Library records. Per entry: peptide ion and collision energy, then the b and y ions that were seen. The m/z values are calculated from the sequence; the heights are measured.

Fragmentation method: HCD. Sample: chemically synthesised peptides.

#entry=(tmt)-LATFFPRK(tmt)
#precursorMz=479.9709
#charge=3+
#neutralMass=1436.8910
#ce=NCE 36
'515.34' '100' (b(3)+), '662.41' '92' (b(4)+), '376.28' '48' (y(1)+), '548.33' '45' (y(7)++), '343.25' '25' (b(1)+),
'809.48' '25' (b(5)+), '414.29' '24' (b(2)+), '315.22' '18' (y(3)++), '512.81' '11' (y(6)++), '531.82' '11' (b(7)++),
'388.75' '7' (y(4)++), '462.29' '7' (y(5)++), '629.43' '7' (y(3)+), '1095.65' '7' (y(7)+), '906.53' '6' (b(6)+),
'776.50' '4' (y(4)+), '1024.61' '4' (y(6)+)
END

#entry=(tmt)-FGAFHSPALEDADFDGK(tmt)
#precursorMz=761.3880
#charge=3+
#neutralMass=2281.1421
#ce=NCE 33
'433.30' '100' (y(2)+), '522.78' '90' (b(8)++), '438.73' '84' (b(6)++), '652.37' '61' (b(4)+), '695.39' '50' (y(4)+),
'548.32' '49' (y(3)+), '395.22' '46' (b(5)++), '876.46' '44' (b(6)+), '789.42' '41' (b(5)+), '810.42' '38' (y(5)+),
'701.35' '36' (b(11)++), '881.46' '28' (y(6)+), '996.48' '26' (y(7)+), '643.84' '24' (b(10)++), '794.39' '23' (b(13)++),
'487.26' '22' (b(7)++), '579.32' '22' (b(9)++), '505.30' '21' (b(3)+), '1125.53' '21' (y(8)+), '703.85' '20' (y(11)++),
'376.28' '10' (y(1)+), '736.87' '10' (b(12)++), '1238.61' '8' (y(9)+), '1406.70' '8' (y(11)+), '377.24' '4' (b(1)+),
'925.43' '4' (b(15)++), '1309.65' '4' (y(10)+), '747.37' '3' (y(12)++), '1044.55' '3' (b(8)+), '619.81' '2' (y(9)++),
'867.92' '1' (b(14)++)
END

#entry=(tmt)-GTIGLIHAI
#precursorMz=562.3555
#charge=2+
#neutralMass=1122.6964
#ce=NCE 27
'461.29' '100' (b(7)++), '496.81' '79' (b(8)++), '784.51' '56' (b(6)+), '340.20' '27' (y(3)+), '671.43' '18' (b(5)+),
'558.34' '4' (b(4)+), '453.28' '3' (y(4)+), '921.57' '2' (b(7)+), '203.14' '1' (y(2)+), '501.32' '1' (b(3)+)
END

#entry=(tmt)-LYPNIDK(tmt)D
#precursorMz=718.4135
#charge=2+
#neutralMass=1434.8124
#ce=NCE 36
'930.51' '100' (y(6)+), '343.25' '82' (b(1)+), '506.32' '66' (b(2)+), '491.30' '54' (y(2)+), '1093.57' '41' (y(7)+),
'945.52' '29' (b(6)+), '606.33' '22' (y(3)+), '719.41' '13' (y(4)+), '717.41' '12' (b(4)+), '833.46' '11' (y(5)+),
'651.89' '9' (b(7)++), '830.50' '8' (b(5)+), '465.76' '6' (y(6)++)
END

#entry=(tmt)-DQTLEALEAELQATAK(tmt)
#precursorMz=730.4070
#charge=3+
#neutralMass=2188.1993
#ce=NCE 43
'887.47' '100' (b(6)+), '816.43' '77' (b(5)+), '376.28' '60' (y(1)+), '548.36' '52' (y(3)+), '619.40' '48' (y(4)+),
'687.39' '38' (b(4)+), '447.31' '37' (y(2)+), '574.30' '34' (b(3)+), '1000.55' '29' (b(7)+), '747.46' '22' (y(5)+),
'1129.59' '18' (b(8)+), '345.20' '8' (b(1)+), '473.26' '8' (b(2)+), '1329.67' '7' (b(10)+), '860.54' '5' (y(6)+)
END

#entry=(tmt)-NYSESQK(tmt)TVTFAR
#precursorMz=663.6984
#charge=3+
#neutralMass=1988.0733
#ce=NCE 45
'175.12' '100' (y(1)+), '344.21' '44' (b(1)+), '507.28' '24' (b(2)+), '723.35' '24' (b(4)+), '594.31' '17' (b(3)+),
'698.88' '14' (b(8)++), '810.38' '14' (b(5)+), '938.44' '13' (b(6)+), '648.35' '12' (b(7)++), '393.22' '11' (y(3)+),
'494.27' '11' (y(4)+), '593.34' '10' (y(5)+), '694.39' '10' (y(6)+), '246.16' '9' (y(2)+), '748.41' '6' (b(9)++),
'872.47' '4' (b(11)++)
END

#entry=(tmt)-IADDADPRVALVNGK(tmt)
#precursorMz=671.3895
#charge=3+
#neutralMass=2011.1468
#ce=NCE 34
'591.88' '100' (y(9)++), '830.41' '27' (b(6)+), '644.35' '4' (b(4)+), '343.25' '3' (b(1)+), '529.32' '3' (b(3)+),
'547.34' '2' (y(3)+), '646.41' '2' (y(4)+), '376.28' '1' (y(1)+), '414.29' '1' (b(2)+), '715.38' '1' (b(5)+),
'929.60' '1' (y(7)+)
END

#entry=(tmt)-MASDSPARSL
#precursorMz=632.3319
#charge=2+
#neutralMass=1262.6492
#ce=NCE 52
'634.31' '100' (b(4)+), '361.21' '46' (b(1)+), '630.36' '33' (y(6)+), '432.25' '29' (b(2)+), '721.34' '26' (b(5)+),
'519.28' '18' (b(3)+), '219.13' '11' (y(2)+), '132.10' '10' (y(1)+), '543.32' '10' (y(5)+), '375.24' '6' (y(3)+),
'446.27' '3' (y(4)+), '818.39' '2' (b(6)+), '889.43' '2' (b(7)+), '452.23' '1' (y(9)++), '745.38' '1' (y(7)+),
'903.45' '1' (y(9)+)
END

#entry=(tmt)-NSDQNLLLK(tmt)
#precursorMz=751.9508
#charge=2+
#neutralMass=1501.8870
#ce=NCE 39
'376.28' '100' (y(1)+), '546.27' '97' (b(3)+), '489.36' '61' (y(2)+), '788.37' '59' (b(5)+), '344.21' '45' (b(1)+),
'901.46' '39' (b(6)+), '602.44' '35' (y(3)+), '674.33' '26' (b(4)+), '1014.54' '25' (b(7)+), '431.25' '17' (b(2)+),
'715.53' '15' (y(4)+), '957.63' '11' (y(6)+), '829.57' '9' (y(5)+), '1127.63' '8' (b(8)+), '1159.69' '4' (y(8)+),
'1072.66' '2' (y(7)+)
END

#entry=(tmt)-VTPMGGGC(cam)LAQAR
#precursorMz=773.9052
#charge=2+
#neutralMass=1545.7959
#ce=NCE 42
'329.24' '100' (b(1)+), '175.12' '69' (y(1)+), '430.29' '43' (b(2)+), '1117.52' '37' (y(11)+), '889.43' '20' (y(9)+),
'989.47' '19' (b(8)+), '829.44' '14' (b(7)+), '1020.47' '13' (y(10)+), '445.25' '12' (y(4)+), '658.38' '12' (b(4)+),
'1218.57' '12' (y(12)+), '246.16' '10' (y(2)+), '715.40' '10' (b(5)+), '374.21' '7' (y(3)+), '558.34' '6' (y(5)+),
'832.41' '4' (y(8)+), '718.37' '3' (y(6)+), '1372.69' '3' (b(12)+)
END

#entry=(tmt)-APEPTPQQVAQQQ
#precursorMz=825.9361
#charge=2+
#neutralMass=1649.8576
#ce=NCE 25
'725.40' '100' (b(5)+), '1177.64' '64' (b(9)+), '1248.68' '50' (b(10)+), '275.14' '49' (y(2)+), '527.30' '45' (b(3)+),
'1376.74' '42' (b(11)+), '1078.57' '33' (b(8)+), '301.21' '21' (b(1)+), '474.23' '21' (y(4)+), '950.51' '20' (b(7)+),
'147.08' '19' (y(1)+), '926.47' '19' (y(8)+), '403.19' '16' (y(3)+), '573.30' '11' (y(5)+), '1124.57' '7' (y(10)+),
'1350.66' '5' (y(12)+), '701.36' '4' (y(6)+), '1504.80' '3' (b(12)+)
END

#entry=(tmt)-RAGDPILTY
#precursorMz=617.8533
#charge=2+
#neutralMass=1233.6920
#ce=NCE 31
'315.18' '100' (b(4)++), '629.36' '85' (b(4)+), '476.79' '67' (b(7)++), '420.25' '44' (b(6)++), '527.32' '36' (b(8)++),
'283.13' '30' (y(2)+), '839.49' '22' (b(6)+), '952.58' '16' (b(7)+), '606.35' '15' (y(5)+), '182.08' '13' (y(1)+),
'363.71' '11' (b(5)++), '396.21' '4' (y(3)+), '726.41' '3' (b(5)+), '386.27' '2' (b(1)+), '1053.63' '2' (b(8)+),
'514.33' '1' (b(3)+)
END

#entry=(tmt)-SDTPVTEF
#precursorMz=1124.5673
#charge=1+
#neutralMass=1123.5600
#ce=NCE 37
'432.23' '100' (b(2)+), '533.28' '37' (b(3)+), '729.40' '15' (b(5)+), '317.20' '11' (b(1)+), '630.33' '7' (b(4)+),
'830.45' '6' (b(6)+), '959.49' '4' (b(7)+), '592.30' '2' (y(5)+), '396.18' '1' (y(3)+)
END